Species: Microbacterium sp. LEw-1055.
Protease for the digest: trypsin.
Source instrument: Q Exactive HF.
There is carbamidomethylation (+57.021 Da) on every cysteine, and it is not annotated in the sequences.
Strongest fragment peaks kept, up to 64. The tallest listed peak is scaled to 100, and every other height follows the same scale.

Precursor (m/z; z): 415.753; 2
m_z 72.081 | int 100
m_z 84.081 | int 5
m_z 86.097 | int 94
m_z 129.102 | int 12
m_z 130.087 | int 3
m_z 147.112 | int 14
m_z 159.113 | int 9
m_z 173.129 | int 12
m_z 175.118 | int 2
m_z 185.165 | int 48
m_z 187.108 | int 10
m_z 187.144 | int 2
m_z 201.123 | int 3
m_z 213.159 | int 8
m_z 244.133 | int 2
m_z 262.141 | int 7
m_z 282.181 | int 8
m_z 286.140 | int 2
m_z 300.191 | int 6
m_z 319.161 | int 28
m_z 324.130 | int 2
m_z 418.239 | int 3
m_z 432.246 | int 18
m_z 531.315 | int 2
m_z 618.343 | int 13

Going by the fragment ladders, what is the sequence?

For the precursor at m/z 415.753 in charge state 2+, the neutral mass is 829.491 Da.

Take water plus a proton (19.018) as the start and read the y series from the C-terminus:
y1 147.112: +128.094 = K
y2 262.141: +115.029 = D
y3 319.161: +57.020 = G
y4 432.246: +113.085 = L/I
y5 531.315: +99.069 = V
y6 618.343: +87.028 = S
From: last y ion; to: whole peptide (MH+); difference: 212.16 = a gap that may be L/I + V (this step gives no order)

Starting from a proton (1.007), the b series reads from the N-terminus:
b2 213.159: +212.152 = a gap that may be L/I + V (this step gives no order)
b3 300.191: +87.032 = S

What the steps support is [212.152 Da]SVLGDK; they leave the rest open. I and L are not distinguished.

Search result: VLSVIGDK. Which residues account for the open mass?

212.152 Da is VL, whose residues add up to 212.152.
Its calculated mass is 829.491 Da, and the precursor gives 829.491.

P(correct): 99%
Peak labels: 147.112 -> y1 | 262.141 -> y2 | 319.161 -> y3 | 432.246 -> y4 | 531.315 -> y5 | 618.343 -> y6 | 213.159 -> b2 | 300.191 -> b3 | 129.102 -> y1-H2O | 130.087 -> y1-NH3 | 244.133 -> y2-H2O | 282.181 -> b3-H2O | 185.165 -> a2 | 159.113 -> internal SV-CO | 173.129 -> internal LS-CO | 187.108 -> internal SV | 201.123 -> internal LS | 286.140 -> internal IGD | 72.081 -> immonium V | 84.081 -> immonium K-NH3 | 86.097 -> immonium L/I